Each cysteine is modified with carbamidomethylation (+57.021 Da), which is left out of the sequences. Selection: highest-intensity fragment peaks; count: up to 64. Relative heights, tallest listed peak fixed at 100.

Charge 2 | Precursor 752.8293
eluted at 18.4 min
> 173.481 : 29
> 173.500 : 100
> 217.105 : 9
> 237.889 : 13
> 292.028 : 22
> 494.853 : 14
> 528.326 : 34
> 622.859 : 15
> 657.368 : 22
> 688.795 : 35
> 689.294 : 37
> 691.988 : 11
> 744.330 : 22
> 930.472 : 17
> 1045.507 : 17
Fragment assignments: y5 at 528.33 | y6 +E at 657.37 | y9 +GTD at 930.47 | y10 +D at 1045.51 | y14-NH3^2+ at 688.80 | p-NH3^2+ at 744.33 | y14-NH3^2+ 13C at 689.29
Top candidate: [Gln->pyro-Glu]-QSSSSDGTDEPAGKR [very likely, 90%]
PTMs: cyclisation to pyroglutamate on the N-terminus; Chemical formula: C58H93N19O28; Monoisotopic mass: 1503.6437 Da; Share of listed intensity explained: 47%; Bonds covered: 4 of 14; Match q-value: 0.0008; Organism: Mus musculus

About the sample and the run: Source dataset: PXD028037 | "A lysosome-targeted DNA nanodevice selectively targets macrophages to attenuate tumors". This one is from Mus musculus. The peptides come from proteins digested with trypsin. Setup: Orbitrap Fusion Lumos, HCD.